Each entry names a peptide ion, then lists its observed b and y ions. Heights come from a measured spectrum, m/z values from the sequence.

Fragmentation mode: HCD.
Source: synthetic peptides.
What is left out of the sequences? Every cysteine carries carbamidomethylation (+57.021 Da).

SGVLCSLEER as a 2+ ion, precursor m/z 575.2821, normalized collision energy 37
145.061/7 b2
175.119/19 y1
244.129/50 b3
304.162/25 y2
357.213/4 b4
397.179/3 y6(2+)
433.204/9 y3
546.288/11 y4
633.320/55 y5
793.351/100 y6
906.435/66 y7
1005.503/3 y8

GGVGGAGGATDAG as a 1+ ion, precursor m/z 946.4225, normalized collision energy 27
147.076/3 y2
214.119/3 b3
262.103/7 y3
271.140/5 b4
328.162/9 b5
363.151/20 y4
399.199/44 b6
434.188/7 y5
456.220/25 b7
491.210/18 y6
513.242/35 b8
548.231/89 y7
584.279/94 b9
619.268/33 y8
676.290/42 y9
685.326/63 b10
733.311/91 y10
800.353/100 b11
832.380/19 y11
871.390/80 b12
889.401/5 y12

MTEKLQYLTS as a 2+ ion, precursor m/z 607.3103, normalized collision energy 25
104.052/16 imm M
106.050/10 y1
207.098/100 y2
233.095/17 b2
320.182/9 y3
447.723/23 b7(2+)
483.245/6 y4
504.265/13 b8(2+)
554.789/48 b9(2+)
603.317/13 b5
611.304/6 y5
731.376/38 b6
852.483/7 y7
894.439/76 b7
981.525/25 y8
1007.523/89 b8
1082.573/19 y9
1108.571/6 b9

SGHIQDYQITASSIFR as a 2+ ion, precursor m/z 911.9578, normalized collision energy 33
175.119/7 y1
282.120/100 b3
322.187/4 y2
395.204/27 b4
435.271/2 y3
522.303/3 y4
523.262/11 b5
609.336/6 y5
638.289/12 b6
680.373/8 y6
781.420/22 y7
801.353/6 b7
839.931/12 y14(2+)
868.442/1 y15(2+)
894.504/16 y8
929.411/8 b8
1022.563/17 y9
1042.495/3 b9
1185.626/26 y10
1300.653/25 y11
1428.712/46 y12
1541.796/19 y13

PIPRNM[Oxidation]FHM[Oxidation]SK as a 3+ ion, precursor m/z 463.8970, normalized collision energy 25
211.144/10 b2
590.273/100 y9(2+)
646.816/5 y10(2+)

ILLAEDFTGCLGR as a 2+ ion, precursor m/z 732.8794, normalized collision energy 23
175.119/8 y1
227.175/95 b2
232.140/35 y2
340.259/50 b3
345.224/9 y3
411.297/31 b4
505.255/6 y4
527.735/7 y9(2+)
540.339/17 b5
562.277/45 y5
563.253/6 y10(2+)
619.795/97 y11(2+)
655.366/17 b6
663.324/38 y6
676.337/17 y12(2+)
802.435/8 b7
810.393/36 y7
903.482/11 b8
925.420/71 y8
1054.462/81 y9
1120.534/5 b10
1125.499/100 y10
1233.618/11 b11
1238.583/89 y11

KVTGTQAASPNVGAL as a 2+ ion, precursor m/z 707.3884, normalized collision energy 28
132.102/34 y1
203.139/32 y2
228.171/9 b2
260.160/24 y3
329.218/7 b3
359.229/21 y4
379.214/2 b8(2+)
386.240/4 b4
422.730/3 b9(2+)
471.256/6 b10(2+)
473.272/2 y5
487.287/9 b5
528.278/38 b11(2+)
570.325/69 y6
577.812/58 b12(2+)
606.323/67 b13(2+)
615.346/19 b6
641.841/32 b14(2+)
657.357/24 y7
686.383/20 b7
728.394/4 y8
757.420/64 b8
799.431/3 y9
844.452/100 b9
941.505/2 b10
1055.548/67 b11
1154.616/33 b12
1211.638/12 b13
1282.675/4 b14

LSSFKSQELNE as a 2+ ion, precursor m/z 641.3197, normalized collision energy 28
148.060/31 y1
201.123/61 b2
262.103/100 y2
288.155/6 b3
375.187/13 y3
454.230/8 b8(2+)
510.772/10 b9(2+)
563.319/13 b5
778.409/13 b7
847.416/18 y7
907.452/78 b8
994.484/12 y8
1020.536/58 b9
1081.516/41 y9
1168.548/22 y10

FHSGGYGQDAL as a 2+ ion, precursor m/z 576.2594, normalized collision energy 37
132.102/65 y1
203.139/36 y2
285.135/99 b2
318.166/2 y3
353.651/11 b7(2+)
372.167/27 b3
417.680/3 b8(2+)
429.188/8 b4
475.194/6 b9(2+)
486.210/37 b5
649.273/100 b6
706.294/45 b7
723.331/25 y7
834.353/22 b8
949.380/52 b9
1020.417/10 b10

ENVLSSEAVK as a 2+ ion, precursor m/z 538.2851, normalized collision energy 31
147.113/9 y1
244.093/38 b2
246.181/6 y2
317.218/7 y3
343.161/13 b3
367.208/2 y7(2+)
446.261/3 y4
533.293/21 y5
620.325/100 y6
733.409/79 y7
832.477/23 y8
946.520/2 y9

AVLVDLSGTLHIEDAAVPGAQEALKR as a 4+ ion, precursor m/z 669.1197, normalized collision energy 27
171.113/80 b2
175.119/4 y1
284.197/74 b3
383.265/12 b4
487.335/4 y4
498.292/6 b5
534.812/12 y10(2+)
568.972/2 y16(3+)
605.849/6 y12(2+)
611.376/2 b6
616.378/4 y5
640.350/4 y18(3+)
659.357/20 y19(3+)
663.362/4 y13(2+)
688.367/44 y20(3+)
698.408/2 b7
726.062/24 y21(3+)
727.884/6 y14(2+)
744.436/4 y6
764.405/100 y22(3+)
767.909/2 b15(2+)
784.426/4 y15(2+)
797.427/56 y23(3+)
815.473/2 y7
835.122/40 y24(3+)
852.962/8 b17(2+)
872.495/8 y8
909.497/4 y17(2+)
969.548/98 y9
988.532/6 y19(2+)
1032.048/8 y20(2+)
1088.590/2 y21(2+)
1146.103/6 y22(2+)
1534.811/6 b15

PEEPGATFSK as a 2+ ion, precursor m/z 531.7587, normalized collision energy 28
147.113/4 y1
227.103/61 b2
234.145/8 y2
354.190/6 y7(2+)
356.145/55 b3
381.213/6 y3
482.261/7 y4
553.298/2 y5
581.257/2 b6
610.320/7 y6
682.304/3 b7
707.372/100 y7
829.373/2 b8
836.415/41 y8
916.405/1 b9
965.457/28 y9

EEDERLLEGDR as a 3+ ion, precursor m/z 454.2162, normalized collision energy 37
175.119/100 y1
290.146/8 y2
330.135/11 b5(2+)
347.167/79 y3
429.743/27 y7(2+)
476.210/100 y4
494.265/69 y8(2+)
551.778/45 y9(2+)
589.294/37 y5
616.299/8 y10(2+)
659.263/3 b5
702.378/19 y6

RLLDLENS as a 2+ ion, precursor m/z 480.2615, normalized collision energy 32
106.050/8 y1
220.093/13 y2
270.192/3 b2
383.277/9 b3
498.303/100 b4
611.388/65 b5
740.430/78 b6
854.473/13 b7